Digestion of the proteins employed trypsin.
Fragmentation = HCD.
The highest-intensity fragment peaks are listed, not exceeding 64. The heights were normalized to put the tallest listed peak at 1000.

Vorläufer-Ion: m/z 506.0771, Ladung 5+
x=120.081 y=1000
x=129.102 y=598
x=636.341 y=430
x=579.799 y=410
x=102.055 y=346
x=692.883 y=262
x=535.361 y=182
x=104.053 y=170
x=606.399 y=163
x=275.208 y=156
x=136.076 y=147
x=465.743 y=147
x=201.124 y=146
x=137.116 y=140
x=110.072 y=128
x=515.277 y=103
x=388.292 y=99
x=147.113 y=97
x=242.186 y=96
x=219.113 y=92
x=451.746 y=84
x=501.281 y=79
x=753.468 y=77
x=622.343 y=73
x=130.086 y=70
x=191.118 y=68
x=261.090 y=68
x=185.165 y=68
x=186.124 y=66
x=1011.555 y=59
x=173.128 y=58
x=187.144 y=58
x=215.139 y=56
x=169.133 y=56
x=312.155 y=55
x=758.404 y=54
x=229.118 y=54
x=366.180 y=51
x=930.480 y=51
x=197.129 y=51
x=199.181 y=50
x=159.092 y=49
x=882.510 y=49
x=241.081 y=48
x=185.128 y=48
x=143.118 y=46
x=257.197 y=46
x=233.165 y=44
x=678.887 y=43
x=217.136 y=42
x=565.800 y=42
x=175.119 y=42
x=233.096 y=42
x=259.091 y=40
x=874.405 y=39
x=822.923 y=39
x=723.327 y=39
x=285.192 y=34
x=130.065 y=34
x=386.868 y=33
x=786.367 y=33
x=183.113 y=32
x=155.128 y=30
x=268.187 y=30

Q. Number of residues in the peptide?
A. 21 amino acid residues.

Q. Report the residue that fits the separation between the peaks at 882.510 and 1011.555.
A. For a gap of 129.045, the match is glutamate (E), with residue mass 129.043.

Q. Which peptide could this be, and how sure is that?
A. GKVLHEEHVELLMEEFAFLKK 99%

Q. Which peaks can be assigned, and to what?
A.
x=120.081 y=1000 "imm(F)"
x=129.102 y=598 "y1-H2O"
x=636.341 y=430 "b11++"
x=579.799 y=410 "b10++"
x=102.055 y=346 "imm(E)"
x=692.883 y=262 "b12++"
x=535.361 y=182 "y4"
x=104.053 y=170 "imm(M)"
x=606.399 y=163 "y5"
x=275.208 y=156 "y2"
x=136.076 y=147 "?"
x=465.743 y=147 "b8++"
x=201.124 y=146 "int(VE-CO)"
x=137.116 y=140 "?"
x=110.072 y=128 "imm(H)"
x=515.277 y=103 "b9++"
x=388.292 y=99 "y3"
x=147.113 y=97 "y1"
x=242.186 y=96 "int(LK)"
x=219.113 y=92 "int(FA)"
x=451.746 y=84 "?"
x=501.281 y=79 "?"
x=753.468 y=77 "y6"
x=622.343 y=73 "?"
x=130.086 y=70 "y1-NH3"
x=191.118 y=68 "int(FA-CO)"
x=261.090 y=68 "int(ME)"
x=185.165 y=68 "?"
x=186.124 y=66 "b2"
x=1011.555 y=59 "y8"
x=173.128 y=58 "?"
x=187.144 y=58 "?"
x=215.139 y=56 "?"
x=169.133 y=56 "?"
x=312.155 y=55 "?"
x=758.404 y=54 "b13++"
x=229.118 y=54 "int(VE)"
x=366.180 y=51 "int(EHV)"
x=930.480 y=51 "b8"
x=197.129 y=51 "?"
x=199.181 y=50 "?"
x=159.092 y=49 "?"
x=882.510 y=49 "y7"
x=241.081 y=48 "int(EE-H2O)"
x=185.128 y=48 "?"
x=143.118 y=46 "?"
x=257.197 y=46 "a3"
x=233.165 y=44 "?"
x=678.887 y=43 "?"
x=217.136 y=42 "?"
x=565.800 y=42 "?"
x=175.119 y=42 "?"
x=233.096 y=42 "int(ME-CO)"
x=259.091 y=40 "int(EE)"
x=874.405 y=39 "?"
x=822.923 y=39 "b14++"
x=723.327 y=39 "?"
x=285.192 y=34 "b3"
x=130.065 y=34 "?"
x=386.868 y=33 "b10+++"
x=786.367 y=33 "?"
x=183.113 y=32 "?"
x=155.128 y=30 "?"
x=268.187 y=30 "y4++"

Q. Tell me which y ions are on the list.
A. y1, y2, y3, y4, y5, y6, y7 and y8.

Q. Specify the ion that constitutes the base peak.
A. m/z 120.081 = imm(F); the immonium ion of phenylalanine.

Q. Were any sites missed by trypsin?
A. The missed-cleavage count is 2, with no cut after K2 and K20.

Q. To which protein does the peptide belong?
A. Biliverdin reductase A (BLVRA, P53004), residues 118 to 138.